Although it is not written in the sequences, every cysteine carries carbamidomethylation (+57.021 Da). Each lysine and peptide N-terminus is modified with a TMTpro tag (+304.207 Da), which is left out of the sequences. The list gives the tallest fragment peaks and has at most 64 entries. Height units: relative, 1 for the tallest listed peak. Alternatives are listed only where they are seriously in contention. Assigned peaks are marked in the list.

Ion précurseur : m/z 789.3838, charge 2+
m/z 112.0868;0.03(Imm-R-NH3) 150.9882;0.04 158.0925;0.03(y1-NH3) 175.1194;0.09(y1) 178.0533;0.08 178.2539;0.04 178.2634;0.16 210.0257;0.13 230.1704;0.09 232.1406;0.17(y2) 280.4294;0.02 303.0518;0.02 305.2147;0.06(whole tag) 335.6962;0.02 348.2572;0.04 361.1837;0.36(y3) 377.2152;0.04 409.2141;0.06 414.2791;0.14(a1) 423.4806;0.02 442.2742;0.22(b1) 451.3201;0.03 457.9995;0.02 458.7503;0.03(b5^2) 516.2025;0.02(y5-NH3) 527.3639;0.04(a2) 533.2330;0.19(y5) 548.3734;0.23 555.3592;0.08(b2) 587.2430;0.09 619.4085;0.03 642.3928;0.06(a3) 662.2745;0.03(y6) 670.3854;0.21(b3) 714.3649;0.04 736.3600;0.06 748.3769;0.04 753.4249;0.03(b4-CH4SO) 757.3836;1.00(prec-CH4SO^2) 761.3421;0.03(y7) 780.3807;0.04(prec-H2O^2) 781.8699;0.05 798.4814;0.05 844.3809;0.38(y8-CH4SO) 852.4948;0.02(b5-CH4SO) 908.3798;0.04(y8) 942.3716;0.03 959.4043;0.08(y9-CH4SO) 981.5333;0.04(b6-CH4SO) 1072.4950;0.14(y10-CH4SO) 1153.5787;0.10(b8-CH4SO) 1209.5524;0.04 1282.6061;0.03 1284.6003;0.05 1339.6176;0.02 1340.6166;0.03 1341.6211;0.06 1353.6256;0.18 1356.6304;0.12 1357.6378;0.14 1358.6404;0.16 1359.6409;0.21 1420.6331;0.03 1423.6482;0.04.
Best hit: HIDM[Oxidation]VEGDEGR
How sure: 0.99
Molecular formula: C58[13C]7H105N17[15N]2O24S
Calculated monoisotopic mass: 1576.7476 Da
Precursor mass error: +3.4 ppm
Protein's organism: Mus musculus
Order not shown by the fragments: G7-D8

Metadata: The sample analysed here came from Mus musculus. Sample details: material: heart. Protease: trypsin. The instrument was Orbitrap Fusion Lumos, and the fragmentation method was HCD.